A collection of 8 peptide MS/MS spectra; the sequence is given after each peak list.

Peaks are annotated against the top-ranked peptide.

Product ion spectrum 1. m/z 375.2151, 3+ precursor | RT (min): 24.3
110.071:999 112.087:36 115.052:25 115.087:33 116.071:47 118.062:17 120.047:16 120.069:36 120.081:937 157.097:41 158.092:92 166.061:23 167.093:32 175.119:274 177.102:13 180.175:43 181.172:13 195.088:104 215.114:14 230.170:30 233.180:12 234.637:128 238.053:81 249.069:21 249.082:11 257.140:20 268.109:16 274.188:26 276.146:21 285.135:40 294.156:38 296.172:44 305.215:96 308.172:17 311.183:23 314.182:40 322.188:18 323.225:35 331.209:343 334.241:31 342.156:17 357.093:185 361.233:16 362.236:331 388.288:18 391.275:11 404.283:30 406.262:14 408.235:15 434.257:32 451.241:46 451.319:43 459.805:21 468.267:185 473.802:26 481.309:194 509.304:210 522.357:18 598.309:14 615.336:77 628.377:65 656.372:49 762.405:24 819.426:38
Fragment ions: immonium H = 110.07 | immonium R-NH3 = 112.09 | immonium F = 120.08 | internal GV = 157.10 | y1-NH3 = 158.09 | internal HG-CO = 167.09 | y1 = 175.12 | internal HG = 195.09 | y4++ = 234.64 | internal FH-CO = 257.14 | y2 = 274.19 | internal FH = 285.14 | internal HGV = 294.16 | whole tag = 305.22 | y5++ = 308.17 | y3-NH3 = 314.18 | y3 = 331.21 | a1 = 334.24 | internal FHG = 342.16 | b1 = 362.24 | y4-NH3 = 451.24 | y4 = 468.27 | a2 = 481.31 | b2 = 509.30 | y5-NH3 = 598.31 | y5 = 615.34 | a3 = 628.38 | b3 = 656.37 | y6 = 762.41
Peptide: [TMTpro]-GFFHGVR
Conf.: 0.99
Elemental formula: C47[13C]7H79N13[15N]2O11; Bonds covered: 6 of 6

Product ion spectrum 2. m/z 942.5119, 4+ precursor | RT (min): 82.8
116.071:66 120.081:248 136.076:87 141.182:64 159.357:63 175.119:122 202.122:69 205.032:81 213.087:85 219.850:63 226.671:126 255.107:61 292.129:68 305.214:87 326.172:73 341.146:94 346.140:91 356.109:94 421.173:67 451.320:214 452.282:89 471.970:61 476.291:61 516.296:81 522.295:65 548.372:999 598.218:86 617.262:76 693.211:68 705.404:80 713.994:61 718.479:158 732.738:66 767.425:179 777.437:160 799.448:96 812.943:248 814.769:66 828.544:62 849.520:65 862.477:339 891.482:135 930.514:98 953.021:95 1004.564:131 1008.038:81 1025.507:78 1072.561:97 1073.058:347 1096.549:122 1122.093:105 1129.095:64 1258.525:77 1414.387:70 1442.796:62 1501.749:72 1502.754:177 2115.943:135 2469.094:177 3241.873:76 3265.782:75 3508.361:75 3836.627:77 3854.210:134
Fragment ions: immonium F = 120.08 | immonium Y = 136.08 | whole tag = 305.21 | internal YQE = 421.17 | y1 = 451.32 | y2 = 548.37 | y4 = 718.48 | b9++ = 812.94 | b10++ = 862.48 | b12++ = 1008.04 | b13++ = 1072.56 | b14++ = 1122.09
Peptide: [TMTpro]-NSQLDK[TMTpro]NSEVYQEVQAMFDTLGIPK[TMTpro]
Conf.: 0.90
Elemental formula: C148[13C]21H271N35[15N]6O52S; Bonds covered: 8 of 24

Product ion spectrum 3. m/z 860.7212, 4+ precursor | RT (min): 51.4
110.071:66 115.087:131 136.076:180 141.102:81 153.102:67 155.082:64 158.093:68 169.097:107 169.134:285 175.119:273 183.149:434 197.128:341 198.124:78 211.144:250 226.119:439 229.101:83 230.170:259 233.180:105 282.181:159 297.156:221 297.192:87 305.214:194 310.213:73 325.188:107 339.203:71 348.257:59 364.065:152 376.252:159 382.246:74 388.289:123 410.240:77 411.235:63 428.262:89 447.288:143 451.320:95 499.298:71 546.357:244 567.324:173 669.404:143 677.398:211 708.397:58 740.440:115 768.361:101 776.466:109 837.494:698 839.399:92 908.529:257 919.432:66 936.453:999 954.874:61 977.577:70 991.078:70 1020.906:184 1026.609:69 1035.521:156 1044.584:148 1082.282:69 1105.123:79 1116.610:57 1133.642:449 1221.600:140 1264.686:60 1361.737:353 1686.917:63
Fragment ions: immonium Y = 136.08 | y1-NH3 = 158.09 | y1 = 175.12 | internal PAG = 226.12 | whole tag = 305.21 | internal VPAG = 325.19 | a1 = 348.26 | b1 = 376.25 | b2 = 447.29 | b3 = 546.36 | b4 = 677.40 | y8 = 768.36 | b5 = 776.47 | y9 = 839.40 | y10-NH3 = 919.43 | y10 = 936.45 | y11 = 1035.52 | y12 = 1221.60
Peptide: [TMTpro]-AAVMVYDDANK[TMTpro]K[TMTpro]WVPAGGSTGFSR
Conf.: 0.90
Elemental formula: C136[13C]21H246N34[15N]6O43S; Bonds covered: 11 of 23

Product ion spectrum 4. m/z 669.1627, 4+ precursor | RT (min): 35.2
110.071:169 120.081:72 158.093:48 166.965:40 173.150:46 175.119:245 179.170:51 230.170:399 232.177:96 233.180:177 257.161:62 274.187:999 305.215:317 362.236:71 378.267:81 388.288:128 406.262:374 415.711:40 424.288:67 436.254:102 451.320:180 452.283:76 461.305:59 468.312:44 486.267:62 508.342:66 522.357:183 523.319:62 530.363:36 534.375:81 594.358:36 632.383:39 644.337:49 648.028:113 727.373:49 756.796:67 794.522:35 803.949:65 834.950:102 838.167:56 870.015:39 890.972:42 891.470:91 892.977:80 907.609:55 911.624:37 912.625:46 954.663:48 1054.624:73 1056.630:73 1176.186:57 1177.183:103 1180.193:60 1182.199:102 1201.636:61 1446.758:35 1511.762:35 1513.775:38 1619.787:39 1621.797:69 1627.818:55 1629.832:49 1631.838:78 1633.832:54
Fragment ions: whole tag = 305.22 | a1 = 378.27 | b1 = 406.26 | y1 = 451.32 | b3++ = 468.31 | y2 = 522.36 | y4++ = 534.38 | b7++ = 632.38 | y13+++ = 756.80 | b10++ = 803.95 | y11++ = 870.02 | y3 = 954.66
Peptide: [TMTpro]-TPK[TMTpro]GPSSVEDIK[TMTpro]AK[TMTpro]
Conf.: 0.99
Elemental formula: C95[13C]28H209N21[15N]8O34; Bonds covered: 7 of 13

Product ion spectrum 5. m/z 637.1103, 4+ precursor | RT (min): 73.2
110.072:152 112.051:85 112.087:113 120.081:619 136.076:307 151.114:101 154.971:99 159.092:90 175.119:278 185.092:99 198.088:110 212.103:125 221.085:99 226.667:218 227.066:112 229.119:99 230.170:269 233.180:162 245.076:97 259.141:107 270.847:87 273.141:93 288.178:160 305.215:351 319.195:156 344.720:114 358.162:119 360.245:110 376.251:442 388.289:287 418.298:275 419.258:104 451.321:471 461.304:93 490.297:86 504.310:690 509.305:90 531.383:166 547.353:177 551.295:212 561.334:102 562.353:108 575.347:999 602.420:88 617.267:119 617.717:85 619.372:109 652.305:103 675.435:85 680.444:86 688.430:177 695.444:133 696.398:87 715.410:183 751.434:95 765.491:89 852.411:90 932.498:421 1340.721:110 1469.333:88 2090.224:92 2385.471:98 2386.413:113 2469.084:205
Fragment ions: immonium R-NH3 = 112.09 | immonium F = 120.08 | y1 = 175.12 | y2-NH3 = 259.14 | whole tag = 305.22 | internal LED = 358.16 | b1 = 376.25 | b2 = 504.31 | a3 = 547.35 | y4 = 551.30 | b3 = 575.35 | internal K[TMTpro]EL = 675.44 | b4 = 688.43 | y9++ = 715.41 | b6 = 932.50
Peptide: [TMTpro]-AQALEDLAGFK[TMTpro]ELFQTR
Conf.: 0.99
Elemental formula: C103[13C]14H187N25[15N]4O33; Bonds covered: 8 of 16

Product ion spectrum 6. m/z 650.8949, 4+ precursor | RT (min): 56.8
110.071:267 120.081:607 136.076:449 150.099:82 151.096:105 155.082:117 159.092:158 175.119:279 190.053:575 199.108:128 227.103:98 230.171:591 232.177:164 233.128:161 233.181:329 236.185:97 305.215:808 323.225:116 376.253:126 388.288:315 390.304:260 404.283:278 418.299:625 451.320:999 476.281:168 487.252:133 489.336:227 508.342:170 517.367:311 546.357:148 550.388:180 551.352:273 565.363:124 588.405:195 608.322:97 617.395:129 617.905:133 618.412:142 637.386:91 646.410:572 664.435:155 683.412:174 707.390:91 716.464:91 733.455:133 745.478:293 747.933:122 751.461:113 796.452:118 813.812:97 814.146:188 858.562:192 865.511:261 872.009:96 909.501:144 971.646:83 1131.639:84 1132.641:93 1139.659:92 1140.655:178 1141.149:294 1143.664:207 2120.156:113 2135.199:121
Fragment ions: whole tag = 305.22 | a1 = 390.30 | b1 = 418.30 | y1 = 451.32 | y5++ = 476.28 | b2 = 517.37 | y2 = 565.36 | a3 = 618.41 | b3 = 646.41 | b4 = 745.48 | b5 = 858.56 | y9++ = 872.01 | b6 = 971.65
Peptide: [TMTpro]-IVEVLLMK[TMTpro]DRETNK[TMTpro]
Conf.: 0.99
Elemental formula: C97[13C]21H205N23[15N]6O32S; Bonds covered: 9 of 13

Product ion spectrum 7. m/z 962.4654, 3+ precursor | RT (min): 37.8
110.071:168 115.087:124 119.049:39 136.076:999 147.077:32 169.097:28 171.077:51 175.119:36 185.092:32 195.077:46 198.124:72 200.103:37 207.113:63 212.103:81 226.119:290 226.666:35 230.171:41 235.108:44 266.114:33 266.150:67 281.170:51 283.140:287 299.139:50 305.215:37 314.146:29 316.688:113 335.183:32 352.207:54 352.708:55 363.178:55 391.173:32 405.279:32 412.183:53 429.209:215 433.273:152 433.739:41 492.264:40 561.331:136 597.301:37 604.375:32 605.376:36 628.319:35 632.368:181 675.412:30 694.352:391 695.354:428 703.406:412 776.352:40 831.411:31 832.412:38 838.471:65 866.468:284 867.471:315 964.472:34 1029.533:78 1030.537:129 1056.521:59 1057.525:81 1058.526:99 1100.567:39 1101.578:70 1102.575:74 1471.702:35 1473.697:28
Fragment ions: immonium H = 110.07 | immonium Y = 136.08 | y1 = 147.08 | internal PA = 169.10 | internal SP = 185.09 | internal PQ-CO = 198.12 | internal QA = 200.10 | internal AY-CO = 207.11 | internal PQ = 226.12 | internal AY = 235.11 | internal PPA = 266.15 | internal PQG = 283.14 | whole tag = 305.22 | y3-H2O = 314.15 | internal PQH = 363.18 | a1 = 405.28 | y4-NH3 = 412.18 | y4 = 429.21 | b1 = 433.27 | b2 = 561.33 | y6 = 597.30 | a3 = 604.38 | internal PQHPPA = 628.32 | b3 = 632.37 | a4 = 675.41 | y7 = 694.35 | b4 = 703.41 | y8 = 831.41 | a5 = 838.47 | b5 = 866.47 | b5 13C = 867.47 | b6 = 1029.53 | y10 = 1056.52 | b7 = 1100.57
Peptide: [TMTpro]-QQAAYYAQTSPQGMPQHPPAPQGQ
Conf.: 0.99
Elemental formula: C120[13C]7H190N34[15N]2O39S; Bonds covered: 13 of 23

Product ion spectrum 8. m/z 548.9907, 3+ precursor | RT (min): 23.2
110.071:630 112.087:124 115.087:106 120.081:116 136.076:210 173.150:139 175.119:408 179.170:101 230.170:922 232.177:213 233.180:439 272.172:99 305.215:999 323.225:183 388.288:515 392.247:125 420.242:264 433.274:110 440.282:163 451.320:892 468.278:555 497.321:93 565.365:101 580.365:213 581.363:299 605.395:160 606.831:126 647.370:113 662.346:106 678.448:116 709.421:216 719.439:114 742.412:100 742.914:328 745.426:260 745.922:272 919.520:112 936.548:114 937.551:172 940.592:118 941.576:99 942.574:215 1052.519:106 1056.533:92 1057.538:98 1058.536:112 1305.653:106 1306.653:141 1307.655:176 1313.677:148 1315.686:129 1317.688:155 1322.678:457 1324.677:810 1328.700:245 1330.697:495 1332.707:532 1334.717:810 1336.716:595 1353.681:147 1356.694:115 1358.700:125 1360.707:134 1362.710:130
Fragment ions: immonium R-NH3 = 112.09 | immonium Y = 136.08 | whole tag = 305.22 | a1 = 440.28 | y1 = 451.32 | b1 = 468.28 | y2 = 580.37 | b2 = 581.36 | b3 = 709.42 | y3-NH3 = 719.44 | y5-NH3 = 919.52 | y5 = 936.55
Peptide: [TMTpro]-YIQAEREK[TMTpro]
Conf.: 0.99
Elemental formula: C61[13C]14H123N15[15N]4O21; Bonds covered: 5 of 7

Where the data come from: organism=Homo sapiens. Sample conditions: strain: LNCaP; material: nuclear lysate. Enzyme used for proteolysis: trypsin. Run on Orbitrap Exploris 480, fragmented with HCD.